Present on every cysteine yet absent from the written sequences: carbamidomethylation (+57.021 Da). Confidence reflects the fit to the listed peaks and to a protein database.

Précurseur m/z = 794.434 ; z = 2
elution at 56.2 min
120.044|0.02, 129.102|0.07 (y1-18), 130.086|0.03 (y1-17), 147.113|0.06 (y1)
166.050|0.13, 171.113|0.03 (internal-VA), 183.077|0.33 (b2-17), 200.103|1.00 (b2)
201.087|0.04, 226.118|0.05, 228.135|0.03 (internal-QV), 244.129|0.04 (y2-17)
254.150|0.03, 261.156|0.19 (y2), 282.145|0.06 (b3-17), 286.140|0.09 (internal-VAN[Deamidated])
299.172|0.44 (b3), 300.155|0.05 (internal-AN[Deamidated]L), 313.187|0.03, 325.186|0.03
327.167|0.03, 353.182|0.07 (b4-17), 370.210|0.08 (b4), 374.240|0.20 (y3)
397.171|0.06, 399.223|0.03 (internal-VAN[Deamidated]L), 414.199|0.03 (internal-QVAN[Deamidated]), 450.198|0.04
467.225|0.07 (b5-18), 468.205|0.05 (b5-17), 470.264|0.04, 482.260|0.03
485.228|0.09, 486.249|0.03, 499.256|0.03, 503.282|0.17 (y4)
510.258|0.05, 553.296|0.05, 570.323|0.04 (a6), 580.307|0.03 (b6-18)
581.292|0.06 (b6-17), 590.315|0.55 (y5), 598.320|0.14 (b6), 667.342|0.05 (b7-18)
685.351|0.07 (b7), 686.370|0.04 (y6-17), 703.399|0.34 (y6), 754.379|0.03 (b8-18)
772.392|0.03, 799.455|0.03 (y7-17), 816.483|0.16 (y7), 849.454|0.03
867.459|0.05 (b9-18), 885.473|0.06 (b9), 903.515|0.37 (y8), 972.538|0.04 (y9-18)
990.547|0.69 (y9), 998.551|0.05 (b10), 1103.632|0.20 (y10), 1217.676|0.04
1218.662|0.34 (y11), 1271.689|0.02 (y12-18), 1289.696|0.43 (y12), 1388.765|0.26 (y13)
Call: AQVAN[Deamidated]LSSLLSELNK
Certainty: 99%
Modifications: deamidation on N5 | Backbone bonds with an ion: 13 of 14 | Protein: Angiopoietin-related protein 7 (ANGPTL7, O43827) | Observed mass: 1586.853 Da | Stretches of unproven order: A1-Q2

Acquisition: Organism of origin: Homo sapiens. Proteolytic enzyme: trypsin. Method used for fragmentation: HCD.